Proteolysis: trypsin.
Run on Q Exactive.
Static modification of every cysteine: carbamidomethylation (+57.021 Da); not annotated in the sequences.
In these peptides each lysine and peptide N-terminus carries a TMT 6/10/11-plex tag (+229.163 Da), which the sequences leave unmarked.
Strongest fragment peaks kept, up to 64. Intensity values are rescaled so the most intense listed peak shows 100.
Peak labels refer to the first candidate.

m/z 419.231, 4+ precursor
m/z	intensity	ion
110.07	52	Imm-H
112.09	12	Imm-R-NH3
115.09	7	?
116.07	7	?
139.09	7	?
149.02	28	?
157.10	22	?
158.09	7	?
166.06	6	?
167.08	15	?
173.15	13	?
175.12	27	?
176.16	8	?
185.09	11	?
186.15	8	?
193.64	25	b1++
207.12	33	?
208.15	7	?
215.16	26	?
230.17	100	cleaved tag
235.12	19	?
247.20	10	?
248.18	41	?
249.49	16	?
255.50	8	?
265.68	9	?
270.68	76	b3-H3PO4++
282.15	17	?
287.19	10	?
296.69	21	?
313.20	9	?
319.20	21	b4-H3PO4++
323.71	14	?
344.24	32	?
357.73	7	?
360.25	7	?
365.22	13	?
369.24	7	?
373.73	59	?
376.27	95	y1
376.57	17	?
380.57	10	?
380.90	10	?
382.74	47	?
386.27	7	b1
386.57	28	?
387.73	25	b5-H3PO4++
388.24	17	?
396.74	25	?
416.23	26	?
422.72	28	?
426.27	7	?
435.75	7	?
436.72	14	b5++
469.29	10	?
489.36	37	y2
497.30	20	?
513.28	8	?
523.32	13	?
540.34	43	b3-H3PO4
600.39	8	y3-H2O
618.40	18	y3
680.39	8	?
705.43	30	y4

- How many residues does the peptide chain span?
  10 residues.

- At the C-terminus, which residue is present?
  K, lysine.

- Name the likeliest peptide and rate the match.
  1. RAT[Phospho]PHPSELK [strong, 90%]

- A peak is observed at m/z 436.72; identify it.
  The peak at m/z 436.72 is the ion b5++, which here means the first 5 residues (RATPH), charge 2+.

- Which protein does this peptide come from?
  Protein scribble homolog (SCRIB, Q14160), residues 473 to 482.

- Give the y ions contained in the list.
  y1, y2, y3 and y4.

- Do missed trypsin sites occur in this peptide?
  Missed cleavages: 1; C-terminal to R1.